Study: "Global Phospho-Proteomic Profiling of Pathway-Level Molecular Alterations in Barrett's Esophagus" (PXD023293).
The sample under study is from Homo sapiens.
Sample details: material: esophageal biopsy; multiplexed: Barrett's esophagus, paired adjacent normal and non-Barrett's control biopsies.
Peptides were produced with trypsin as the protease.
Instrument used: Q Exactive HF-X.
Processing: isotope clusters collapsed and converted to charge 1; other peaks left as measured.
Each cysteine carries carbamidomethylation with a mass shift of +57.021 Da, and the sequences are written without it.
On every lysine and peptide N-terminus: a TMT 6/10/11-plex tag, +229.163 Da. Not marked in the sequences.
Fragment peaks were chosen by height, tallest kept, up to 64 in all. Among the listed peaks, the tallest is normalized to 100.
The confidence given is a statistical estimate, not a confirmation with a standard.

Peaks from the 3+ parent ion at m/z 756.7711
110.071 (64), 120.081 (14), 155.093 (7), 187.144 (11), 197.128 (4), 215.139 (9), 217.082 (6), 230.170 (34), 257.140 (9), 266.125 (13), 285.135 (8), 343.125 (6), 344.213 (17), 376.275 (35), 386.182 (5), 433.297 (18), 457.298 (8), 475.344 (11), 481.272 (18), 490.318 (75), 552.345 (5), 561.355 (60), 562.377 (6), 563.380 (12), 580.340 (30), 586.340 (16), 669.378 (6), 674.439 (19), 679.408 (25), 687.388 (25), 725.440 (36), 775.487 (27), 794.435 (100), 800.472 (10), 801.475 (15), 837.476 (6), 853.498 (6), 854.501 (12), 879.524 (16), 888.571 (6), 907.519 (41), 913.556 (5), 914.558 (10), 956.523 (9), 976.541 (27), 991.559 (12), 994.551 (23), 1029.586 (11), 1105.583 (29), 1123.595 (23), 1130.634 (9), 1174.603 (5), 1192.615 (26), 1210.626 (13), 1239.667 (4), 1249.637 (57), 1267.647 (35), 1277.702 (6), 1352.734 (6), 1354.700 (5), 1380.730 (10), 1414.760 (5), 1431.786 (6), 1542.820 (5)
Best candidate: NHVVDISESGLITIAGGK
Assignment confidence: 0.99
Lower-ranked matches: none
Mods: only the fixed ones
Error: +1.0 ppm
Cleavages seen: 17 of 17
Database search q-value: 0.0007
Species: Homo sapiens
Residues the ladder does not order: none
Peaks accounted for: 794.435 [b5]; 490.318 [y3]; 110.071 [H immonium]; 561.355 [y4]; 1249.637 [b10-H2O]; 907.519 [b6]; 376.275 [y1]; 1267.647 [b10]; 230.170 [cleaved tag]; 580.340 [b3]; 1105.583 [b8-H2O]; 976.541 [b7-H2O]; 775.487 [y6]; 1192.615 [b9-H2O]; 679.408 [b4]; 994.551 [b7]; 1123.595 [b8]; 674.439 [y5]; 433.297 [y2]; 481.272 [b2]; 344.213 [b1]; 879.524 [a6]; 1210.626 [b9]; 187.144 [internal IT-CO]; 1380.730 [b11]; 215.139 [internal IT]; 888.571 [y7]; 217.082 [internal SE]; 1352.734 [a11]; 552.345 [a3]; 197.128 [internal IT-H2O]